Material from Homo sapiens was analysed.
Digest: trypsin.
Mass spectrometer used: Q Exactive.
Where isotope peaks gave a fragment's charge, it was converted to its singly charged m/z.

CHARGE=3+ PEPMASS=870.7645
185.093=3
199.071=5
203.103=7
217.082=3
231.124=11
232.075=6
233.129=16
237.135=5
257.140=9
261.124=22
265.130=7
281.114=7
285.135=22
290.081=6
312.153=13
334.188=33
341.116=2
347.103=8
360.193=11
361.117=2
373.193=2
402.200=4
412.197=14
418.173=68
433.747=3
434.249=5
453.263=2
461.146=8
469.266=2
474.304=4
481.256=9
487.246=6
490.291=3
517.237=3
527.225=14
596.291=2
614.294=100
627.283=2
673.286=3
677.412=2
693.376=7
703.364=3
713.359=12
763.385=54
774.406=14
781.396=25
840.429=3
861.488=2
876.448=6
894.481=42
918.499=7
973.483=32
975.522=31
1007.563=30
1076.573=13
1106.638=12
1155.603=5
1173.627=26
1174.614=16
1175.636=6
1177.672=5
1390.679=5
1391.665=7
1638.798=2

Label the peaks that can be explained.
185.093 b2-H2O; 203.103 b2; 232.075 int AC[Carbamidomethyl]; 233.129 int PY-CO; 237.135 int VH; 257.140 int HF-CO; 261.124 int PY; 281.114 y2; 285.135 int HF; 290.081 int C[Carbamidomethyl]E; 334.188 int PVH; 347.103 int C[Carbamidomethyl]EG; 360.193 int PYV; 361.117 int AC[Carbamidomethyl]E; 402.200 b4; 418.173 y3; 461.146 int C[Carbamidomethyl]EGN; 481.256 int PVHF; 487.246 y8 2+; 517.237 y4; 596.291 y5-H2O; 614.294 y5; 693.376 int PYVPVH; 713.359 y6; 763.385 b7-H2O; 781.396 b7; 894.481 b8; 973.483 y8; 1007.563 b9; 1106.638 b10; 1177.672 b11

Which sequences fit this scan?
{"TTQANKHIIVAC[Carbamidomethyl]EGNPYVPVHFD": "99%"}

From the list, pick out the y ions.
y2, y3, y4, y5, y6 and y8.

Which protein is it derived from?
Ribonuclease pancreatic (RNASE1, P61823, Bos taurus), residues 125 to 147.